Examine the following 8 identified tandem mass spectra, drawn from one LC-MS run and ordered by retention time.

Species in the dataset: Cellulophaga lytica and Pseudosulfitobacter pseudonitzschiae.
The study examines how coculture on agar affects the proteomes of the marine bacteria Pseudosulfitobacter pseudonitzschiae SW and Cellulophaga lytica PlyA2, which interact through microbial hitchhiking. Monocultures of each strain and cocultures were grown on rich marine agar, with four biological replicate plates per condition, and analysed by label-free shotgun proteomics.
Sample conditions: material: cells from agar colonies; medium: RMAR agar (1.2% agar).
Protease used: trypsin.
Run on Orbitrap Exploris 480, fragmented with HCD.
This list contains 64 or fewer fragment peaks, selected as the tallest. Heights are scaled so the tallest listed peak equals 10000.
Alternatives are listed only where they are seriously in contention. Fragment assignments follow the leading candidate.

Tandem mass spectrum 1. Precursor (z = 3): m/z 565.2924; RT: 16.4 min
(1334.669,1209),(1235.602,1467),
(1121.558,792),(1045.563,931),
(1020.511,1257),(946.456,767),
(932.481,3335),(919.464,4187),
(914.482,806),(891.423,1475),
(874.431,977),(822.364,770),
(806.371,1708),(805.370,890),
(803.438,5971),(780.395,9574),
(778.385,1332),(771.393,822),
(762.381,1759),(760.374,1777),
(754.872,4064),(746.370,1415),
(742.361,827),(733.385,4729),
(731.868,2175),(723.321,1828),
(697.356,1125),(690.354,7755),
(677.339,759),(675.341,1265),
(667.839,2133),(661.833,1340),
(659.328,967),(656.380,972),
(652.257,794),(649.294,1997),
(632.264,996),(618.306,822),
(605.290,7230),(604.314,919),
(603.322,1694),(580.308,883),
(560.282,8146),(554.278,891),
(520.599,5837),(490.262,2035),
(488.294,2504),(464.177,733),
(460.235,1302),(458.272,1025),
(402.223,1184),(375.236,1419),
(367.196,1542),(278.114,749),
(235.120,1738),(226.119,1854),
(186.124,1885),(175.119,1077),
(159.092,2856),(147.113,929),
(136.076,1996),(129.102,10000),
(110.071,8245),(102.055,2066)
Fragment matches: 147.11: y1; 488.29: y4; 603.32: y5; 690.35: y6; 803.44: y7; 402.22: y7^2; 932.48: y8; 1045.56: y9; 580.31: y10^2; 661.83: y11^2; 697.36: y12^2; 754.87: y13^2; 186.12: b2; 649.29: b6; 762.38: b7; 891.42: b8; 129.10: y1-H2O; 632.26: b6-NH3; 464.18: internal DAYN; 102.06: E immonium; 136.08: Y immonium
Candidate sequences: {"GKDAYNLELSDNRAK": 0.99}
Calculated mass: 1692.8431 Da
Intensity explained: 37%
Backbone bonds with an ion: 11 of 14
Precursor neutral mass: 1692.855 Da
Further peaks fit a co-eluting peptide: HPQVNTTWKDDVTR (3+, m/z 566.29): 175.12: y1; 235.12: b2; 375.24: y3; 490.26: y4; 605.29: y5; 677.34: b6; 733.39: y6; 778.39: b7; 919.46: y7; 1020.51: y8; 1121.56: y9; 1235.60: y10; 1334.67: y11

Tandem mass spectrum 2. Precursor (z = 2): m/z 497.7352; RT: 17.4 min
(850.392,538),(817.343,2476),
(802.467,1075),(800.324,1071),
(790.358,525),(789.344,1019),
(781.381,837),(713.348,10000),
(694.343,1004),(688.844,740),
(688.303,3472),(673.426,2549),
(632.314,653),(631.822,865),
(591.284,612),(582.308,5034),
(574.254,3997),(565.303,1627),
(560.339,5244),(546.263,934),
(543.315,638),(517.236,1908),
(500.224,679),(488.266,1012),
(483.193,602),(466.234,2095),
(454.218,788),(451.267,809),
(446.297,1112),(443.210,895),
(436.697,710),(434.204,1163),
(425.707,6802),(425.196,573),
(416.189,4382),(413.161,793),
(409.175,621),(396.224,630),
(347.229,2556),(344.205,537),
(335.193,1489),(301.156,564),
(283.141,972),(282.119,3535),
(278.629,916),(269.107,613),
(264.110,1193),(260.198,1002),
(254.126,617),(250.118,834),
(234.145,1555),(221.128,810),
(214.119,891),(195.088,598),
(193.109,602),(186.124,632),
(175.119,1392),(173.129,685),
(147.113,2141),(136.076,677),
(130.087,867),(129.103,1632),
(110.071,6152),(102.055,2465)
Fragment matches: 175.12: y1; 451.27: y3; 582.31: y4; 713.35: y5; 425.71: y6^2; 454.22: y7^2; 282.12: b3; 413.16: b4; 283.14: y4-NH3^2; 264.11: b3-H2O; 254.13: a3; 110.07: H immonium; 136.08: Y immonium
Candidate sequences: {"SGHMMYLR": 0.99}
Calculated mass: 993.4524 Da
Intensity explained: 36%
Backbone bonds with an ion: 6 of 7
Precursor neutral mass: 993.456 Da
Further peaks fit a co-eluting peptide: RGSDTGNEINVSIK (3+, m/z 497.26): 147.11: y1; 260.20: y2; 347.23: y3; 416.19: b4; 446.30: y4; 517.24: b5; 560.34: y5; 673.43: y6; 688.30: b7; 802.47: y7; 817.34: b8

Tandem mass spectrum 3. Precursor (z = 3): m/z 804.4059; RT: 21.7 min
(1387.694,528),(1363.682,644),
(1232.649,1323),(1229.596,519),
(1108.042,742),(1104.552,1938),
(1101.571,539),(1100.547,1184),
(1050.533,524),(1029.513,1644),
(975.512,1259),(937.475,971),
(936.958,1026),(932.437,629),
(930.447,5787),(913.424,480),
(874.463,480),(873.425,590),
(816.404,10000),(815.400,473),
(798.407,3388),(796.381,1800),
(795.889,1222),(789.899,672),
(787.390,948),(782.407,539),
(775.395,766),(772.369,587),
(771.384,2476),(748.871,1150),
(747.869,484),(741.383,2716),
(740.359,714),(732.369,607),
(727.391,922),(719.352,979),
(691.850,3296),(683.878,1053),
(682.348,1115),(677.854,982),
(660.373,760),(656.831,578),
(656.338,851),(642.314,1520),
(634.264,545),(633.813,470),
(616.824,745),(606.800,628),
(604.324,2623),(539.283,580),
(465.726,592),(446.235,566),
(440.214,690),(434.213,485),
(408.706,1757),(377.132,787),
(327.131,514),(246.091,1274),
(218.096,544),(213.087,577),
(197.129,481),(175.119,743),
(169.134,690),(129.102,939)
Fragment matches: 175.12: y1; 604.32: y5; 719.35: y6; 816.40: y7; 408.71: y7^2; 930.45: y8; 465.73: y8^2; 1029.51: y9; 1100.55: y10; 1229.60: y11; 815.40: y15^2; 936.96: y17^2; 1050.53: y19^2; 1108.04: y20^2; 771.38: y21^3; 197.13: b2; 539.28: b5; 782.41: b7; 656.34: b12^2; 691.85: b13^2; 741.38: b14^2; 798.41: b15^2; 913.42: y8-NH3; 440.21: b8-NH3^2; 789.90: b15-NH3^2; 169.13: a2; 213.09: internal PD; 327.13: internal PDN
Candidate sequences: {"VPDNLKDNKGTEAVNPDGLMQR": 0.99}
Calculated mass: 2410.1911 Da
Intensity explained: 60%
Backbone bonds with an ion: 13 of 21
Precursor neutral mass: 2410.196 Da
Further peaks fit a co-eluting peptide: NMMKETVDTLGNQK (2+, m/z 804.89): 246.09: b2; 377.13: b3; 446.24: y4; 775.40: y7; 874.46: y8; 975.51: y9; 1104.55: y10; 1232.65: y11; 1363.68: y12

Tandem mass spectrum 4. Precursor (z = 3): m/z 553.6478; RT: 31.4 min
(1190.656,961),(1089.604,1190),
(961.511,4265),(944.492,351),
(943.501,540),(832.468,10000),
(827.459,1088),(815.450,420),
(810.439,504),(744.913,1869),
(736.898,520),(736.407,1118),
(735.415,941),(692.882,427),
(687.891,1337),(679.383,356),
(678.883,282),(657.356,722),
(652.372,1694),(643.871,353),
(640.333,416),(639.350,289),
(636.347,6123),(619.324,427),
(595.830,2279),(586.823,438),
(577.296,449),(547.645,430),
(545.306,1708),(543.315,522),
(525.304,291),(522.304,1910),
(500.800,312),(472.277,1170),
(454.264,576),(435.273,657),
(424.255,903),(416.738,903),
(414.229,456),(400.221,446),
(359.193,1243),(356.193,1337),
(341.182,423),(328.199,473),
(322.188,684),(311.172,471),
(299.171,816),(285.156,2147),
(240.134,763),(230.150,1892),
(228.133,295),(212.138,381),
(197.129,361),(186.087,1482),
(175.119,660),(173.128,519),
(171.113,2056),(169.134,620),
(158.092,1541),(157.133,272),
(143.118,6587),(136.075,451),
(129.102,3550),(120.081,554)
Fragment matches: 175.12: y1; 322.19: y2; 435.27: y3; 522.30: y4; 636.35: y5; 735.42: y6; 832.47: y7; 416.74: y7^2; 961.51: y8; 1089.60: y9; 545.31: y9^2; 1190.66: y10; 595.83: y10^2; 652.37: y11^2; 687.89: y12^2; 744.91: y13^2; 171.11: b2; 285.16: b3; 356.19: b4; 827.46: b8; 158.09: y1-NH3; 619.32: y5-NH3; 943.50: y8-H2O; 944.49: y8-NH3; 586.82: y10-H2O^2; 678.88: y12-H2O^2; 679.38: y12-NH3^2; 810.44: b8-NH3; 143.12: a2; 328.20: a4; 547.65: precursor-H2O^3; 169.13: internal PV-CO; 186.09: internal NA; 197.13: internal PV; 212.14: internal TK-H2O; 228.13: internal LN; 230.15: internal TK; 299.17: internal LNA; 311.17: internal PVN; 341.18: internal TKE-H2O; 359.19: internal TKE; 400.22: internal NALT; 454.26: internal KEPV; 472.28: internal LTKE; 120.08: F immonium
Candidate sequences: {"GLNALTKEPVNSLFR": 0.99}
Calculated mass: 1657.9152 Da
Intensity explained: 84%
Backbone bonds with an ion: 13 of 14
Precursor neutral mass: 1657.922 Da

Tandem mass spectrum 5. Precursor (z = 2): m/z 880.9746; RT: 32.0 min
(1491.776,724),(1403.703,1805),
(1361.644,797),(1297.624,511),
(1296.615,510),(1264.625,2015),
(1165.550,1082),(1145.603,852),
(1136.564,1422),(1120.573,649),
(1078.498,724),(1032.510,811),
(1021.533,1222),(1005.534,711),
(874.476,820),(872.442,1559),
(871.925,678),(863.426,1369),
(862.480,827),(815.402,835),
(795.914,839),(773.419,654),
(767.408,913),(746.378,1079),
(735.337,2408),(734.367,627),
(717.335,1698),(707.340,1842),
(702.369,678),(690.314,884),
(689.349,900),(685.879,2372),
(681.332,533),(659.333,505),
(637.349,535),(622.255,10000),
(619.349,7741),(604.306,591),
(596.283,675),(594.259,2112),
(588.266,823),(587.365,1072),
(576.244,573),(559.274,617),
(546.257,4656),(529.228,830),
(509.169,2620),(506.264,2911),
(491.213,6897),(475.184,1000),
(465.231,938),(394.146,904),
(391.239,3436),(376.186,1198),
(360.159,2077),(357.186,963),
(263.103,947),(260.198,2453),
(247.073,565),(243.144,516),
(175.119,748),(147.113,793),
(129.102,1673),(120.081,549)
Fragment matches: 175.12: y1; 587.37: y5; 773.42: y7; 874.48: y8; 1021.53: y9; 1136.56: y10; 1264.63: y11; 689.35: y12^2; 1491.78: y13; 746.38: y13^2; 795.91: y14^2; 872.44: precursor-NH3^2; 120.08: F immonium
Candidate sequences: {"GIVNLQDFTADGIKNR": 0.90}
Calculated mass: 1759.9217 Da
Intensity explained: 14%
Backbone bonds with an ion: 10 of 15
Precursor neutral mass: 1759.935 Da

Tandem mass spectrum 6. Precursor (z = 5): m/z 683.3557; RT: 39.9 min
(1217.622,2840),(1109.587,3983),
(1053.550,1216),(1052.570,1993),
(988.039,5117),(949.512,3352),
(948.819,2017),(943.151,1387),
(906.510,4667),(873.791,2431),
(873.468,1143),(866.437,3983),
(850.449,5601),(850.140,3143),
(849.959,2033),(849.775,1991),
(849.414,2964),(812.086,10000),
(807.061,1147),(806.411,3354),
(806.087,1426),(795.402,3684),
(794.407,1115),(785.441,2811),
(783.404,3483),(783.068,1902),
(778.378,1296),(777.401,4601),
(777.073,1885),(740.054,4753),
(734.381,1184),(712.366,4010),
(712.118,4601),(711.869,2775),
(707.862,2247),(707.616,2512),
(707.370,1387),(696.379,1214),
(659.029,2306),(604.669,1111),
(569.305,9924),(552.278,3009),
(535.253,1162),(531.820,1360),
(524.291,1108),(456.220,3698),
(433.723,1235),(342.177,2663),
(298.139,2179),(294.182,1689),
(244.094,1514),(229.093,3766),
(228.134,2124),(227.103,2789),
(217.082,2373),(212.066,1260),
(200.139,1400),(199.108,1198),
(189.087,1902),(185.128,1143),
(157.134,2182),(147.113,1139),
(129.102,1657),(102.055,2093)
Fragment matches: 147.11: y1; 294.18: y2; 531.82: y9^2; 785.44: y13^2; 849.96: y14^2; 906.51: y15^2; 604.67: y15^3; 988.04: y16^2; 659.03: y16^3; 1052.57: y17^2; 1109.59: y18^2; 740.05: y18^3; 783.07: y19^3; 1217.62: y20^2; 812.09: y20^3; 849.78: y21^3; 948.82: y24^3; 229.09: b2; 342.18: b3; 456.22: b4; 569.31: b5; 795.40: b7; 866.44: b8; 129.10: y1-H2O; 212.07: b2-NH3; 552.28: b5-NH3; 778.38: b7-NH3; 849.41: b8-NH3; 157.13: internal AL-CO; 185.13: internal AL; 189.09: internal SE-CO; 199.11: internal PE-CO; 200.14: internal NL-CO; 217.08: internal SE; 227.10: internal PE; 228.13: internal NL; 244.09: internal EN; 298.14: internal PEA; 102.06: E immonium; 783.40: y19^3 isotope
Candidate sequences: {"NNLNLPEALSENEYLEHLQELADKNKVFK": 0.99}
Calculated mass: 3411.7310 Da
Intensity explained: 67%
Backbone bonds with an ion: 17 of 28
Precursor neutral mass: 3411.742 Da

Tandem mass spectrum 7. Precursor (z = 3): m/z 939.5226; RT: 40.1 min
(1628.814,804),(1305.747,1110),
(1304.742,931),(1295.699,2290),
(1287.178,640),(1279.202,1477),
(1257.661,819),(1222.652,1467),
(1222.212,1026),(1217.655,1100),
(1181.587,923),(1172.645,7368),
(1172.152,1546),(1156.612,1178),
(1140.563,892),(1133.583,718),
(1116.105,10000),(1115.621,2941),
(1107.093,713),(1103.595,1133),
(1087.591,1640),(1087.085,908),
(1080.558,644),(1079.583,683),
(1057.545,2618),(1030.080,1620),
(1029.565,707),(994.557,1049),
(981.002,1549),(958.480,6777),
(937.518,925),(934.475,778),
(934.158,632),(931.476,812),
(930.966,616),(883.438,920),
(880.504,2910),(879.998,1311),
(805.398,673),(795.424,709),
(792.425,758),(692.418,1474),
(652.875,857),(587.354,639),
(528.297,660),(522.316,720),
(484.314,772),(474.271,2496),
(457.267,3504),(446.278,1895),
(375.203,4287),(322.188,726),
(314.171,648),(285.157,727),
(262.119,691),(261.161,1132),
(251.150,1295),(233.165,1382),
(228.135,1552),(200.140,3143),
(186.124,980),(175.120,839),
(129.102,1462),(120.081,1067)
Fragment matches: 175.12: y1; 522.32: y4; 692.42: y6; 1079.58: y10; 1304.74: y12; 652.88: y12^2; 880.00: y17^2; 937.52: y18^2; 1029.57: y20^2; 1087.09: y21^2; 1115.62: y22^2; 1172.15: y23^2; 261.16: b2; 375.20: b3; 474.27: b4; 587.35: b5; 1107.09: y22-NH3^2; 233.17: a2; 446.28: a4; 228.14: internal GLG; 285.16: internal LGN; 120.08: F immonium; 1087.59: y21^2 isotope; 1305.75: y12 isotope
Candidate sequences: {"LFNVIGDAIDGLGNLPKSGKDGLPIHR": 0.99}
Calculated mass: 2815.5345 Da
Intensity explained: 32%
Backbone bonds with an ion: 13 of 26
Precursor neutral mass: 2815.546 Da

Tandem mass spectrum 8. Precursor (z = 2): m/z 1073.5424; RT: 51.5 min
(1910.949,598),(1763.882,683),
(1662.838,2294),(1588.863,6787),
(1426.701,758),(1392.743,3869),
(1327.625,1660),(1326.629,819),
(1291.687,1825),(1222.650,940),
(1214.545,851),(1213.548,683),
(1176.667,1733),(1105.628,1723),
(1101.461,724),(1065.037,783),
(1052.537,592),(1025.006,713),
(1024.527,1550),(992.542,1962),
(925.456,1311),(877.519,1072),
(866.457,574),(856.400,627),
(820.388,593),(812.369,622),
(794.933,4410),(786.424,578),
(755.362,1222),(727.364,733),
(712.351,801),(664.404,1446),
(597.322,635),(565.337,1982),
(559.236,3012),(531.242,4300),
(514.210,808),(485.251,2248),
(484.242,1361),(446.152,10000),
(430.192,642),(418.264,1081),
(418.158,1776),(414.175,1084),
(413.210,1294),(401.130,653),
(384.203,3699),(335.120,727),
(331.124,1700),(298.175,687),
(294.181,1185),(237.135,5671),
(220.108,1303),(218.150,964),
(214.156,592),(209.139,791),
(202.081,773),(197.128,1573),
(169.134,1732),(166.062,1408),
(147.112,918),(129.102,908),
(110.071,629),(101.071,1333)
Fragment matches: 147.11: y1; 294.18: y2; 565.34: y5; 237.14: b2; 384.20: b3; 485.25: b4; 812.37: b7; 925.46: b8; 129.10: y1-H2O; 209.14: a2; 1065.04: precursor-NH3^2; 110.07: H immonium
Candidate sequences: {"VHFTPDDIGLWNWTAVFK": 0.90}
Calculated mass: 2145.0684 Da
Intensity explained: 20%
Backbone bonds with an ion: 8 of 17
Precursor neutral mass: 2145.070 Da